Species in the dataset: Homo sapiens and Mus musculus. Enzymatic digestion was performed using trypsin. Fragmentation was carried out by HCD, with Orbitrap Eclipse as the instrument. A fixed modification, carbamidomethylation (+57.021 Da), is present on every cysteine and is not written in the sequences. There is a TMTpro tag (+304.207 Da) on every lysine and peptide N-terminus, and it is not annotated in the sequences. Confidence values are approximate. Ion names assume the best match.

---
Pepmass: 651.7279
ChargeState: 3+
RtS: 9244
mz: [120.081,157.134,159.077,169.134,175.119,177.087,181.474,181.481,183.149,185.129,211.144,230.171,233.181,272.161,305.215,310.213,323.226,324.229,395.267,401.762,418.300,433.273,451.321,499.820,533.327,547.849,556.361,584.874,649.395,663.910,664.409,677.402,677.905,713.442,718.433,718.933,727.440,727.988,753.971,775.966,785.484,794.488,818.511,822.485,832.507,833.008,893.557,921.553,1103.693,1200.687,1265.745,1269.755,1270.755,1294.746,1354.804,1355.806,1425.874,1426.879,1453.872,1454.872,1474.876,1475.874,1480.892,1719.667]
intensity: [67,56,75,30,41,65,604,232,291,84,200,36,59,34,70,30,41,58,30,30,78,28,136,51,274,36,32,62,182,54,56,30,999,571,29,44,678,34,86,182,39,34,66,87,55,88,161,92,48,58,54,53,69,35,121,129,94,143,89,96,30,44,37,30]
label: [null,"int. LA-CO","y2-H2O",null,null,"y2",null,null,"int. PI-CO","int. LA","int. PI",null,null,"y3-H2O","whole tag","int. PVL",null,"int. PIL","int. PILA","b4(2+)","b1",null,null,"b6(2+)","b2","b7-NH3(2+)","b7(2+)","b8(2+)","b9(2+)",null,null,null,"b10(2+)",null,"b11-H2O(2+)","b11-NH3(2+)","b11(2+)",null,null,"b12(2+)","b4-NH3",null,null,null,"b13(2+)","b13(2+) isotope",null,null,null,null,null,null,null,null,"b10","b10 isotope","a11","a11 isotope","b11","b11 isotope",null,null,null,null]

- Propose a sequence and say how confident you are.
  IDLRPVLGEGVPILAS
Confidence in the match: 0.99

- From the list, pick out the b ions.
  b1, b2, b4, b6, b7, b8, b9, b10, b11, b12 and b13.

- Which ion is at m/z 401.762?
  m/z 401.762: b4(2+), the first 4 residues (IDLR), charge 2+.